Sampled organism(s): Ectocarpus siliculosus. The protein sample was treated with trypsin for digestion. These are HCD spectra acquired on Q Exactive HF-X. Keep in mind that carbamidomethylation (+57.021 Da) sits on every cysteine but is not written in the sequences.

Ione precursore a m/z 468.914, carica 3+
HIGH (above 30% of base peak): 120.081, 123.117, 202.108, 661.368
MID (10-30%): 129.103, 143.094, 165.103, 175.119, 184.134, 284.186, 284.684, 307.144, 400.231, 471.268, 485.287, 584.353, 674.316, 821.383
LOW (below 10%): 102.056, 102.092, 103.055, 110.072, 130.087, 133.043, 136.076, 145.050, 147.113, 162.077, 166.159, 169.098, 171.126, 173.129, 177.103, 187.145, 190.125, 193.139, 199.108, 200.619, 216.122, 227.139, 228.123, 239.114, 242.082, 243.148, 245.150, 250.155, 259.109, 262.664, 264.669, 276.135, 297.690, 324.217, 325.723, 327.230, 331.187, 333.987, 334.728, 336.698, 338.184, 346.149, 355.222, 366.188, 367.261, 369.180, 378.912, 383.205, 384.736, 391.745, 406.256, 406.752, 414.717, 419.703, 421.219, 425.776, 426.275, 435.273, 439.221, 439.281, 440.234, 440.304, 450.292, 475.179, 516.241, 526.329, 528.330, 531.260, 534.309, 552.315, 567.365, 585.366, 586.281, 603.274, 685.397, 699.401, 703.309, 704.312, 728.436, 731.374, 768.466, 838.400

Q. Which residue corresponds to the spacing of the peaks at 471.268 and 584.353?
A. Gap 113.085: leucine or isoleucine (L/I), residue mass 113.084.

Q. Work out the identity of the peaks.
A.
- y1 +R, 175.12
- y3 +PQ, 400.23
- y3^2+, 200.62
- y4 +A, 471.27
- y5 +I, 584.35
- b5, 603.27
- b6 +A, 674.32
- b7 +F, 821.38
- y3-NH3, 383.21
- Imm-F, 120.08

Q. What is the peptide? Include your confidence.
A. KPDFDAFIAPQR 0.99